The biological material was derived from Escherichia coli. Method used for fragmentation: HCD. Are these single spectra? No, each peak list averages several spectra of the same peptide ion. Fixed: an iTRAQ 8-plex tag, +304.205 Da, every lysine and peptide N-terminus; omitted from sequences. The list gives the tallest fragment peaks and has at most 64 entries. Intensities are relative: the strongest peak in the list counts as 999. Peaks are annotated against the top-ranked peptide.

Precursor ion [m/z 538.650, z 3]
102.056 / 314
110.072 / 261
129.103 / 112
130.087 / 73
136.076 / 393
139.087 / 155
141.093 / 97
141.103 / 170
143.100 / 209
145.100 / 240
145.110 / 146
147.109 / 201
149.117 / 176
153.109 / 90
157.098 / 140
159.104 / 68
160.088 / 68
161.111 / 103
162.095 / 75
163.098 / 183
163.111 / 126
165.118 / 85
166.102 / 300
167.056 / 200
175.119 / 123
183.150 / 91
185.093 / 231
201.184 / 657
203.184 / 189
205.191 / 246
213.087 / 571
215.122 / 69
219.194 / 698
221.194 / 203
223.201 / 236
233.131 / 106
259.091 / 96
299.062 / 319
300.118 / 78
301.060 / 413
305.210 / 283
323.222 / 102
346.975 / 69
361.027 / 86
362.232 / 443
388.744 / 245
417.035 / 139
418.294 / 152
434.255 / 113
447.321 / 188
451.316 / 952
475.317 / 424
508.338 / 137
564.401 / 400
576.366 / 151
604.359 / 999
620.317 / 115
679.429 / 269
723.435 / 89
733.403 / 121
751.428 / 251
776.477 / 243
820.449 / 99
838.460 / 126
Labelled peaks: 102.056 [immonium E], 300.118 [internal SPD], 305.210 [intact tag], 362.232 [b(1)], 388.744 [y(4) 2+], 447.321 [a(2)], 451.316 [y(1)], 475.317 [b(2)], 564.401 [y(2)], 576.366 [a(3)], 604.359 [b(3)], 679.429 [y(3)], 723.435 [a(4)], 751.428 [b(4)], 776.477 [y(4)], 820.449 [b(5)-H2O], 838.460 [b(5)]
Candidates:
#1 GLEFSPDLK: high, 99%
Monoisotopic mass: 1612.9286 Da | Protein match: Superoxide dismutase [Cu-Zn] (sodC, P0AGD1) | Species: Escherichia coli | Order not shown by the fragments: none